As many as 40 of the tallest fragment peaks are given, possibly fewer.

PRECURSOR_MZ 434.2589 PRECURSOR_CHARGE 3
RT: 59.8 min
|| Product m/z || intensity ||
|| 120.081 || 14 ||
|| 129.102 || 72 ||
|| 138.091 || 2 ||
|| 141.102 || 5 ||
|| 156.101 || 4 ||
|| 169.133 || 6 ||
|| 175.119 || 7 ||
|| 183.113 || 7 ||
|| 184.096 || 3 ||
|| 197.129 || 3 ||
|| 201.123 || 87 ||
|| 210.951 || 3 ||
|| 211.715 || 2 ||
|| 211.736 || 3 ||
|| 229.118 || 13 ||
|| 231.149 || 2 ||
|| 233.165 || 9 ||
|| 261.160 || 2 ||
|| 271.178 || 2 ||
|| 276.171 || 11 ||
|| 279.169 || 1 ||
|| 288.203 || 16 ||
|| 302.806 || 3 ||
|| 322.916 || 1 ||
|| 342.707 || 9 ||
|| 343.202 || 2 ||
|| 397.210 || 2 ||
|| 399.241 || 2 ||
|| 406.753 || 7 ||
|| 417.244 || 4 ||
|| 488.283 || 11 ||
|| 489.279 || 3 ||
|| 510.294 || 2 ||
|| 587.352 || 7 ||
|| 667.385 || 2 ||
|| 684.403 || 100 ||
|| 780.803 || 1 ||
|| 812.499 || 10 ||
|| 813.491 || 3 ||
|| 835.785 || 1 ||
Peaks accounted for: y1 (175.119); y2 (288.203); y3 (417.244); y4 (488.283); y5 (587.352); y6 (684.403); y6²⁺ (342.707); y7 (812.499); y7²⁺ (406.753); b2 (229.118); b7 (813.491); y2-NH3 (271.178); y3-H2O (399.241); y6-NH3 (667.385); a2 (201.123); PV-CO internal (169.133); PV internal (197.129); LF-CO internal (233.165); LF internal (261.160); FK internal (276.171); PVAE internal (397.210); PVAEL internal (510.294); imm. F (120.081)
Putative peptide: DLLFKPVAELR (confidence 99%)
Elemental formula: C61H101N15O16 | Error: -0.2 ppm | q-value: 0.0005 | Protein match: ATP-dependent 6-phosphofructokinase, platelet type (Pfkp, P47860) | Protein positions: 726-736 | Taxon: Rattus norvegicus | Residues whose order the peaks leave open: D1-L2, L3-F4

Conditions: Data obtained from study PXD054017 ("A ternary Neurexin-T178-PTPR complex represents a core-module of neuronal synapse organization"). Organisms in this study: Mus musculus and Rattus norvegicus. Enzyme used for proteolysis: trypsin.